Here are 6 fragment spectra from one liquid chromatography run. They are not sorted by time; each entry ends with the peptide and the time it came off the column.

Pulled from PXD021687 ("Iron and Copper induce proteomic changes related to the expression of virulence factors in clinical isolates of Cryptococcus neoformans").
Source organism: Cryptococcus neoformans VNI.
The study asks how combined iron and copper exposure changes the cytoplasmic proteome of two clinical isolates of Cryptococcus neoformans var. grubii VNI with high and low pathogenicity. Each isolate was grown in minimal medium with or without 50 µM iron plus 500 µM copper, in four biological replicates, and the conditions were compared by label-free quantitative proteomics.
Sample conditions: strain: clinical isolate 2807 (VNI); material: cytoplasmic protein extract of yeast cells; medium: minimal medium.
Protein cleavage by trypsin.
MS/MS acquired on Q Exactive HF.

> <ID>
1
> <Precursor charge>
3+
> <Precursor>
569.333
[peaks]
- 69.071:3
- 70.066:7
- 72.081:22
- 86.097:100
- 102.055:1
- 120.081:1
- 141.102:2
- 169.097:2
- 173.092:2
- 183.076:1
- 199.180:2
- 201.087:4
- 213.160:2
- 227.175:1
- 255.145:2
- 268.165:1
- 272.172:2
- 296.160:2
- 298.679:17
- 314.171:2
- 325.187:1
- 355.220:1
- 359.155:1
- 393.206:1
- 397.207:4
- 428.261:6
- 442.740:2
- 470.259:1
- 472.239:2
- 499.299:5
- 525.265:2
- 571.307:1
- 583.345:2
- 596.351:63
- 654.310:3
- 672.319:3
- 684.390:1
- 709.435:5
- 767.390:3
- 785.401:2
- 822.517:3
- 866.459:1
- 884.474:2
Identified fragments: y(2) (272.172), y(4) (428.261), y(5) (499.299), y(6) (596.351), y(6)++ (298.679), y(7) (709.435), y(7)++ (355.220), y(8) (822.517), b(2) (201.087), b(3) (314.171), b(5) (472.239), b(7) (672.319), b(8) (785.401), b(9) (884.474), y(2)-NH3 (255.145), b(2)-H2O (183.076), b(3)-H2O (296.160), b(4)-H2O (397.207), b(6)-H2O (525.265), b(7)-H2O (654.310), b(8)-H2O (767.390), b(9)-H2O (866.459), a(1) (102.055), a(2) (173.092), internal PA-CO (141.102), internal PA (169.097), internal II-CO (199.180), internal IV (213.160), internal II (227.175), internal PAGV (325.187), internal TGAE (359.155), Imm-P (70.066), Imm-V (72.081), Imm-L/I (86.097)
Proposed peptide: EALTGAEIVIIPAGVPR
Est. probability: 99%
Lower-ranked matches: none
Retention time: 110.3 min

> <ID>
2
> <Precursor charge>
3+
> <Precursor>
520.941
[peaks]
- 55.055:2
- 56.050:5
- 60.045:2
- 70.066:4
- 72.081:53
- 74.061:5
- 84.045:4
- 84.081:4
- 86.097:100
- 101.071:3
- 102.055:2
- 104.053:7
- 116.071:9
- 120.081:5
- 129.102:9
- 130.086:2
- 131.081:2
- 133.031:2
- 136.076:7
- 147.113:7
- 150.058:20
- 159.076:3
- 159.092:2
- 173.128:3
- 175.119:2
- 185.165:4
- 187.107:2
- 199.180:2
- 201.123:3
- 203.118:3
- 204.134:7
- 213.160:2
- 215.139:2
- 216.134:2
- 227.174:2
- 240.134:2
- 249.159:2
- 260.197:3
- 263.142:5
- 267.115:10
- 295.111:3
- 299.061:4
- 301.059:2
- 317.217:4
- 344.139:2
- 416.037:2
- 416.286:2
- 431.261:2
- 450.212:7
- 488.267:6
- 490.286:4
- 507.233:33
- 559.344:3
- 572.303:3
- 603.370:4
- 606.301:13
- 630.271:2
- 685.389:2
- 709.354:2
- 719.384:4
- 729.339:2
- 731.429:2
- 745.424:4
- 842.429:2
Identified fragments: y(1) (175.119), y(4) (450.212), y(5) (507.233), y(6) (606.301), y(7) (719.384), b(2) (159.076), b(6) (630.271), b(7) (729.339), b(8) (842.429), a(2) (131.081), internal VI-CO (185.165), internal IL-CO (199.180), internal VI (213.160), internal IL (227.174), Imm-S (60.045), Imm-V (72.081), Imm-E-H2O (84.045), Imm-L/I (86.097), Imm-E (102.055), Imm-M (104.053)
Proposed peptide: ASEINDVILVGGMSR
Est. probability: 99%
Lower-ranked matches: none
Retention time: 91.9 min

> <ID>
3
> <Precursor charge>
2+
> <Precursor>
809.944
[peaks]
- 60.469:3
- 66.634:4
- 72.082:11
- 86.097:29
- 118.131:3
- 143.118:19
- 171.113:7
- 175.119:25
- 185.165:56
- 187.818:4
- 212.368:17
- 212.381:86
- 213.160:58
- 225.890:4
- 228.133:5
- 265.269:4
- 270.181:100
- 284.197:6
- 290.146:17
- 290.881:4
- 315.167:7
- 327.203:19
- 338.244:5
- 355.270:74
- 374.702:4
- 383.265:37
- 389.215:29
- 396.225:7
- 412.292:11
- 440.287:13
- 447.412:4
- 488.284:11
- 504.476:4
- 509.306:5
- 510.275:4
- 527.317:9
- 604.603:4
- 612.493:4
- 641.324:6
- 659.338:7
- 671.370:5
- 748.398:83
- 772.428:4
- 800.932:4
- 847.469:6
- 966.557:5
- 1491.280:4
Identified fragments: y(1) (175.119), y(2) (290.146), y(3) (389.215), y(4) (488.284), y(6) (748.398), y(7) (847.469), b(2) (213.160), b(3) (270.181), b(4) (383.265), b(5) (440.287), b(6) (527.317), b(8) (671.370), b(6)-H2O (509.306), a(2) (185.165), a(4) (355.270), a(5) (412.292), p-H2O++ (800.932), internal IG-CO (143.118), internal IG (171.113), internal GIG (228.133), internal IGI (284.197), internal GIGS (315.167), Imm-V (72.082), Imm-L/I (86.097)
Proposed peptide: VIGIGSGSTVPYVVDR
Est. probability: 99%
Lower-ranked matches: none
Retention time: 87.3 min

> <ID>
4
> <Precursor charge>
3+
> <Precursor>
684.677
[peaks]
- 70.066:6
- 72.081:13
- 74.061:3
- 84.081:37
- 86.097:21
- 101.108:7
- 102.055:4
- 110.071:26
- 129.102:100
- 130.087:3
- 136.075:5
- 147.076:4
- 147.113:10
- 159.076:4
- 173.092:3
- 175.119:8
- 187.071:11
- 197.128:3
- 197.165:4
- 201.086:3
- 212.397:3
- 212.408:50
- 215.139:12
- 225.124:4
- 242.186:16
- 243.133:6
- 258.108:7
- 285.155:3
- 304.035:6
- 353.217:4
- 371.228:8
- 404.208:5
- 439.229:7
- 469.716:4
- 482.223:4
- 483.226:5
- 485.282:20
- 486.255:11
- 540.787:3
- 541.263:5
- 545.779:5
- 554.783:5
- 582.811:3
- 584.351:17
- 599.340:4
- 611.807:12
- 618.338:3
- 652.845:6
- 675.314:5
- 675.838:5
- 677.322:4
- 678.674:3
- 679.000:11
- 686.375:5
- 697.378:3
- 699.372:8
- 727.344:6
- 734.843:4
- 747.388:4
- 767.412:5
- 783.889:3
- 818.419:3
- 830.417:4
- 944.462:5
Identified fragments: y(1) (175.119), y(4) (485.282), y(5) (584.351), y(6) (699.372), y(7) (830.417), y(8) (944.462), y(9)++ (541.263), y(13)++ (727.344), y(14)++ (783.889), b(2) (242.186), b(3) (371.228), b(4) (486.255), b(5) (599.340), b(6) (686.375), b(10)++ (554.783), b(11)++ (611.807), b(12)++ (677.322), b(13)++ (734.843), y(12)-NH3++ (675.314), b(3)-H2O (353.217), b(10)-H2O++ (545.779), a(1) (101.108), p-H2O+++ (678.674), p-NH3+++ (679.000), internal VP (197.128), internal LE-CO (215.139), internal LE-H2O (225.124), internal LE (243.133), Imm-P (70.066), Imm-V (72.081), Imm-T (74.061), Imm-K-NH3 (84.081), Imm-L/I (86.097), Imm-E (102.055), Imm-H (110.071)
Proposed peptide: KLEDISPSTHNMDVPNVR
Est. probability: 99%
Lower-ranked matches: none
Retention time: 57.9 min

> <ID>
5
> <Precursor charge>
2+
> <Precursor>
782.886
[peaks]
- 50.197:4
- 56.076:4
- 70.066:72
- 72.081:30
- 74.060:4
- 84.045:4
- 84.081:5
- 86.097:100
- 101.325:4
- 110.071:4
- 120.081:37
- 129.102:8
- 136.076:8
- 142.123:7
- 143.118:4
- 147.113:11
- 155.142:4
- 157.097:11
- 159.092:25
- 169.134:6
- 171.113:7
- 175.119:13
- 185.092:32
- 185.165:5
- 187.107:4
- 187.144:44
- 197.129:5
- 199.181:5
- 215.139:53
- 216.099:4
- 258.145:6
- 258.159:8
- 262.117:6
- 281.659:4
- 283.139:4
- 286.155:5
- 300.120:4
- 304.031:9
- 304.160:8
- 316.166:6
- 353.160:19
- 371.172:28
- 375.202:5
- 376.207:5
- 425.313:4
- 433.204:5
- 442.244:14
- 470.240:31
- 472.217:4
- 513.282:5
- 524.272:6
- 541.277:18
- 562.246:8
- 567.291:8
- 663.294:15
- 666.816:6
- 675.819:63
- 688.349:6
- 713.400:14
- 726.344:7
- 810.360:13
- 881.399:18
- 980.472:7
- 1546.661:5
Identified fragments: y(1) (175.119), y(2) (304.160), y(3) (433.204), y(4) (562.246), y(5) (663.294), y(6) (810.360), y(7) (881.399), y(8) (980.472), y(11)++ (675.819), y(12)++ (726.344), b(2) (215.139), y(11)-H2O++ (666.816), b(2)-H2O (197.129), b(5)-H2O (567.291), a(2) (187.144), internal VA-CO (143.118), internal PS-CO (157.097), internal VA (171.113), internal PS (185.092), internal WV-CO (258.159), internal WV (286.155), internal PSW-H2O (353.160), internal PSW (371.172), internal PSWV (470.240), internal TPSW (472.217), internal PSWVA (541.277), internal PSWVAF (688.349), Imm-P (70.066), Imm-V (72.081), Imm-T (74.060), Imm-E-H2O (84.045), Imm-L/I (86.097), Imm-F (120.081), Imm-W (159.092)
Proposed peptide: ITPSWVAFTEEER
Est. probability: 99%
Lower-ranked matches: none
Retention time: 95.3 min

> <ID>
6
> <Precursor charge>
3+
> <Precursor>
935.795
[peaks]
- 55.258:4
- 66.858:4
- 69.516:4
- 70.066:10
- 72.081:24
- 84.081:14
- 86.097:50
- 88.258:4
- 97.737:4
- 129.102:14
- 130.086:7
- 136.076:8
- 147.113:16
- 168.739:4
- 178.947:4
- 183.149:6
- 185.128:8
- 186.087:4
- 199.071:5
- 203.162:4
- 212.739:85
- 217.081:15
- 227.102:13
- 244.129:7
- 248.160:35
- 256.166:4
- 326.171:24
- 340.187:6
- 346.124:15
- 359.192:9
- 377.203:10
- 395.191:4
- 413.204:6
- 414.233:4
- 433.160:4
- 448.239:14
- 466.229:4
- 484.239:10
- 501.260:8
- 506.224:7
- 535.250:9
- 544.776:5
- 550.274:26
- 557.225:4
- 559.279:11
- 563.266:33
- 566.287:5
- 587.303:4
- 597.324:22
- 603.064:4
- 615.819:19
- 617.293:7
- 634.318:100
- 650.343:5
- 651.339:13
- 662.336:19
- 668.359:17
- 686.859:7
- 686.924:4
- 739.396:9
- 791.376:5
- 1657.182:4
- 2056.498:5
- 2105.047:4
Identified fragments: y(1) (147.113), y(2) (248.160), y(3) (377.203), y(4) (448.239), y(5) (563.266), y(6) (662.336), y(7) (791.376), y(9)++ (501.260), y(10)++ (544.776), b(2) (244.129), b(4) (535.250), b(5) (634.318), b(10)++ (559.279), b(11)++ (615.819), b(12)++ (651.339), b(13)++ (686.859), y(1)-H2O (129.102), y(1)-NH3 (130.086), y(3)-H2O (359.192), b(2)-NH3 (227.102), b(5)-NH3 (617.293), b(10)-H2O++ (550.274), internal AL (185.128), internal SE-H2O (199.071), internal SE (217.081), internal ALA (256.166), internal VPE (326.171), internal PLE (340.187), internal SEE (346.124), internal PEVS (413.204), internal PEVSA (484.239), internal DQYV (506.224), internal PEVSAL (597.324), Imm-P (70.066), Imm-V (72.081), Imm-K-NH3 (84.081), Imm-L/I (86.097), Imm-Y (136.076)
Proposed peptide: KDQYVPEVSALAASEESPLEVDAETK
Est. probability: 99%
Lower-ranked matches: none
Retention time: 96.7 min